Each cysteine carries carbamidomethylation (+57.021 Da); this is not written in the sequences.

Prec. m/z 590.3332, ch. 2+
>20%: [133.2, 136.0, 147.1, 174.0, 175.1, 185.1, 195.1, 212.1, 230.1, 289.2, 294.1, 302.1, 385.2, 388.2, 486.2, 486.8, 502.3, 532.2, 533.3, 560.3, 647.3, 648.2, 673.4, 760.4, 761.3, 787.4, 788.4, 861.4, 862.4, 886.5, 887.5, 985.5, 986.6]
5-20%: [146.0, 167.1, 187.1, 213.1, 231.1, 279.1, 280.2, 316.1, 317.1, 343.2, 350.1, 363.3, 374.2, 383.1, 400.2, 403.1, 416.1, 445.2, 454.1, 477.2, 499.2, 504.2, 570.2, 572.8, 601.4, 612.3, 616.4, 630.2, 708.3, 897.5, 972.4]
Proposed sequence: GHVVNIGSIAGR
Est. probability: 99%
Alternative assignments: none
Modifications: none | Molecular formula: C50H86N18O15 | Theoretical neutral mass: 1178.6520 Da | Precursor mass error: -0.1 ppm | Matched intensity: 32% | Protein match: Short-chain dehydrogenase/reductase SDR (Tery_0205, Q119Y0) | Measured neutral mass: 1178.652 Da | Order not shown by the fragments: G1-H2, G7-S8, I9-G11
Peak assignments:
175.1  y_1
416.1  y_4
560.3  y_6
673.4  y_7
787.4  y_8
886.5  y_9
985.5  y_10
195.1  b_2
294.1  b_3
167.1  a_2
788.4  y_8 iso1
887.5  y_9 iso1
986.6  y_10 iso1

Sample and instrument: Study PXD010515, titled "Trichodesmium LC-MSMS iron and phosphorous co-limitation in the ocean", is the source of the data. Source organism: Trichodesmium erythraeum IMS101. Recorded for this sample: strain: IMS101. Cleaved with trypsin. Analysis was carried out on Orbitrap Fusion. Expect fragment mass errors of up to 0.5 m/z.